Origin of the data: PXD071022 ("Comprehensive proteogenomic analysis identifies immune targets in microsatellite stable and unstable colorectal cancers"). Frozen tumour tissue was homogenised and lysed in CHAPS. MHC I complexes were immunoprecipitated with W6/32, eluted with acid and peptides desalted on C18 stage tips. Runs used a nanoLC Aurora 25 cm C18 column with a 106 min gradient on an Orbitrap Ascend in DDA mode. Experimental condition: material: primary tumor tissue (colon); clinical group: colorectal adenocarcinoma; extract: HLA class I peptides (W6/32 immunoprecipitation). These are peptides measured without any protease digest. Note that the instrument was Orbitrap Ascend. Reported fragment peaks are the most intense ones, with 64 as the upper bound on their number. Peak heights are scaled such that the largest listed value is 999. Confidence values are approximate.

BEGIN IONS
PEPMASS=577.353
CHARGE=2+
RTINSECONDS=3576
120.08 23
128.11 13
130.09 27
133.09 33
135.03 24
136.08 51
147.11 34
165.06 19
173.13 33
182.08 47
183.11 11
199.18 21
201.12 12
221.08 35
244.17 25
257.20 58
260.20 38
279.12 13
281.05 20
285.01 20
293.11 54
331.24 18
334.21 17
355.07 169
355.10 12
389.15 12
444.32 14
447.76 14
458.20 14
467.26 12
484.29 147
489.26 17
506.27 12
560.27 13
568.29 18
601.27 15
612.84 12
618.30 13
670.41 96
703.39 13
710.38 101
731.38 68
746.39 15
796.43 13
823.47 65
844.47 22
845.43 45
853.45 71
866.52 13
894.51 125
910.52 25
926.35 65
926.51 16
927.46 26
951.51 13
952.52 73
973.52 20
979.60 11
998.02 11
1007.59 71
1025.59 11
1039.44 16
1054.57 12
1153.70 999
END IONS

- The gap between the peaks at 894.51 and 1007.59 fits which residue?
  Here the gap is 113.08, a match for leucine or isoleucine (L/I) with its residue mass of 113.08.

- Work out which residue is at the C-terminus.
  It is lysine (K).

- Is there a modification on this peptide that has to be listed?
  No, nothing to report.

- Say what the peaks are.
  147.11 -> y1; 260.20 -> y2; 331.24 -> y3; 444.32 -> y4; 670.41 -> y6; 484.29 -> b4; 710.38 -> b6; 823.47 -> b7; 894.51 -> b8; 447.76 -> b8^2+; 1007.59 -> b9; 130.09 -> y1-NH3; 467.26 -> b4-NH3; 866.52 -> a8; 979.60 -> a9; 1153.70 -> precursor

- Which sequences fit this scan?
  RIVDPEIALK
Posterior probability: 0.99

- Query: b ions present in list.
  b4, b6, b7, b8 and b9.